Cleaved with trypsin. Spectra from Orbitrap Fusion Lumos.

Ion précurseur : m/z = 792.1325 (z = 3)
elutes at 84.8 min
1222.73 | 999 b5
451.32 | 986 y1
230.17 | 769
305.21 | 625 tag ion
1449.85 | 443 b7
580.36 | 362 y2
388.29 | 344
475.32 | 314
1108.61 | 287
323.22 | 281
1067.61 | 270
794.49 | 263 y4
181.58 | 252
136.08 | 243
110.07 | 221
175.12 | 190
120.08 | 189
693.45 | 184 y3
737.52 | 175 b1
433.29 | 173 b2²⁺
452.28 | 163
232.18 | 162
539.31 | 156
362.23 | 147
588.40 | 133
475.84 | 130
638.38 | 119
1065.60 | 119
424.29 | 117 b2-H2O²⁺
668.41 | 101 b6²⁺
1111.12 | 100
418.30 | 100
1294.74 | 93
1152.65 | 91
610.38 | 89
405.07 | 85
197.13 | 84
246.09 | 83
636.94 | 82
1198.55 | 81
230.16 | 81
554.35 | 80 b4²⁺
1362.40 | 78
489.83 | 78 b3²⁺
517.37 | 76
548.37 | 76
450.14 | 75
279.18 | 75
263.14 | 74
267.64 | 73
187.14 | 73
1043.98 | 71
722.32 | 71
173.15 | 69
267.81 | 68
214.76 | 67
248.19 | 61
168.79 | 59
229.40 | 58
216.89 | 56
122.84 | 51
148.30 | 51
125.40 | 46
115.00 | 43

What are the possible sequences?
1. [TMTpro]-K[TMTpro]QIEDLNMTLEK[TMTpro], 99%

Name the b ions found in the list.
b1, b2, b3, b4, b5, b6 and b7.